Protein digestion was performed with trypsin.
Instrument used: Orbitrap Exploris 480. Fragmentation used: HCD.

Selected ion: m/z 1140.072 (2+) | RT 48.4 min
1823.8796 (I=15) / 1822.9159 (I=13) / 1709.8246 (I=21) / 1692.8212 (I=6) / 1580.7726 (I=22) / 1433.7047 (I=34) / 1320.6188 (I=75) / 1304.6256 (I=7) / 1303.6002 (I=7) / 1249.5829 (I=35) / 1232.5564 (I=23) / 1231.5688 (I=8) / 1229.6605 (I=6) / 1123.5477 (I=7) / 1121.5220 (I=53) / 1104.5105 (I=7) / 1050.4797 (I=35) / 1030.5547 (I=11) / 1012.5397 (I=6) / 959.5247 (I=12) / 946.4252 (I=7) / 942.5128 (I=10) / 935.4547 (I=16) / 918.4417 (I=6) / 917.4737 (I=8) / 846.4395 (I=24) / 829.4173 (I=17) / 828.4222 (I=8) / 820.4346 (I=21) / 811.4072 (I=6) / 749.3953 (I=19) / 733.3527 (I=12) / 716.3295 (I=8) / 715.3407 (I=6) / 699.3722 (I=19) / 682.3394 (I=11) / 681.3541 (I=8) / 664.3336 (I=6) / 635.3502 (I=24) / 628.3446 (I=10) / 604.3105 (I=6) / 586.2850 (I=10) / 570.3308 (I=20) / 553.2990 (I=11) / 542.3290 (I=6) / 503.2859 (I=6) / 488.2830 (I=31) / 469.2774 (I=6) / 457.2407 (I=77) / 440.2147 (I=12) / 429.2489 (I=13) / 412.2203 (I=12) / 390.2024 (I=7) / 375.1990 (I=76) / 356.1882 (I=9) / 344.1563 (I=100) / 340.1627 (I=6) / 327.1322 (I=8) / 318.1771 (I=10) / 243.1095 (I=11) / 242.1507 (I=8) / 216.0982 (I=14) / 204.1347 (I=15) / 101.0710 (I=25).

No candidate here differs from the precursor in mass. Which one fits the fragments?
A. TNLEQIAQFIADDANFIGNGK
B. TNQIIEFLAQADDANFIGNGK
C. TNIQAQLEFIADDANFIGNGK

Answer: B

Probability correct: 99%
Ion assignments: 101.0710: imm(Q); 204.1347: y_2; 216.0982: b_2; 242.1507: int(QI); 243.1095: int(NQ); 318.1771: y_3; 327.1322: b_3-NH3; 344.1563: b_3; 375.1990: y_4; 390.2024: int(IEF); 429.2489: a_4; 440.2147: b_4-NH3; 457.2407: b_4; 469.2774: int(NQII); 488.2830: y_5; 503.2859: int(IIEF); 542.3290: a_5; 553.2990: b_5-NH3; 570.3308: b_5; 635.3502: y_6; 681.3541: b_6-H2O; 682.3394: b_6-NH3; 699.3722: b_6; 749.3953: y_7; 820.4346: y_8; 828.4222: b_7-H2O; 829.4173: b_7-NH3; 846.4395: b_7; 918.4417: y_9-NH3; 935.4547: y_9; 959.5247: b_8; 1012.5397: b_9-H2O; 1030.5547: b_9; 1050.4797: y_10; 1104.5105: y_11-NH3; 1121.5220: y_11; 1229.6605: b_11; 1231.5688: y_12-H2O; 1232.5564: y_12-NH3; 1249.5829: y_12; 1303.6002: y_13-NH3; 1320.6188: y_13; 1433.7047: y_14; 1580.7726: y_15; 1709.8246: y_16; 1822.9159: y_17